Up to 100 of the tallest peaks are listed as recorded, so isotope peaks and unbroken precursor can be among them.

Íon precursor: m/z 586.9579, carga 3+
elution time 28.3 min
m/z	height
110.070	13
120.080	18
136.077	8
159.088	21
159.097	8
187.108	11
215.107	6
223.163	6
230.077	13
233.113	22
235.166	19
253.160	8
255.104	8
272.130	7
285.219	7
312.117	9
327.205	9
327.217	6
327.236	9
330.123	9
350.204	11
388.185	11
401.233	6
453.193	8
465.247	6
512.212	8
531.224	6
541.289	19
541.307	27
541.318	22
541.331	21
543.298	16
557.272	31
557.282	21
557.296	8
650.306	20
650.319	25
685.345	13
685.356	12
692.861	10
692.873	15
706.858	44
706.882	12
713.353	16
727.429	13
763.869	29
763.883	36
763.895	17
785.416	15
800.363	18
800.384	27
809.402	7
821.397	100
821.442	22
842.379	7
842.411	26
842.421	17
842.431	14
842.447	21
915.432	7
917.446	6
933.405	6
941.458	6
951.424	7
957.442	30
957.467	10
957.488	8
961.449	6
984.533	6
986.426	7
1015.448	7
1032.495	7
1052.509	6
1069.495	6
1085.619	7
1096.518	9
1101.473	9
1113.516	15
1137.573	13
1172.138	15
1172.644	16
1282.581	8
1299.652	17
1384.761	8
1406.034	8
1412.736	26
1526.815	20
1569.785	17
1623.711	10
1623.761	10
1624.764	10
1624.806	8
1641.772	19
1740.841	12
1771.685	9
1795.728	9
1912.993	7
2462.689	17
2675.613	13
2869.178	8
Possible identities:
- GLRVDWDDRWINDV (99%)
Theoretical neutral mass: 1757.8485 Da
Mass error: +1.9 ppm
Bond coverage: 10 of 13
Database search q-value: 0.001
Protein: Sodium/potassium-transporting ATPase subunit alpha-1 (ATP1A1, P05023)
Organism: Homo sapiens
Fragment matches:
| m/z | ion |
|---|---|
| 233.113 | y(2) |
| 917.446 | y(7) |
| 1032.495 | y(8) |
| 327.217 | b(3) |
| 541.307 | b(5) |
| 842.411 | b(7) |
| 957.442 | b(8) |
| 1113.516 | b(9) |
| 557.272 | b(9)²⁺ |
| 1299.652 | b(10) |
| 650.319 | b(10)²⁺ |
| 1412.736 | b(11) |
| 706.858 | b(11)²⁺ |
| 763.883 | b(12)²⁺ |
| 1641.772 | b(13) |
| 821.397 | b(13)²⁺ |
| 215.107 | y(2)-H2O |
| 330.123 | y(3)-NH3 |
| 785.416 | y(6)-NH3 |
| 1015.448 | y(8)-NH3 |
| 1096.518 | b(9)-NH3 |
| 1282.581 | b(10)-NH3 |
| 1623.761 | b(13)-H2O |
| 1624.806 | b(13)-NH3 |
| 557.282 | int. RVDW |
| 1624.764 | b(13)-H2O isotope |

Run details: The sample analysed here came from Homo sapiens. Was there a digestion step? No, the peptides were measured without protease treatment. The instrument in this experiment was TripleTOF 5600.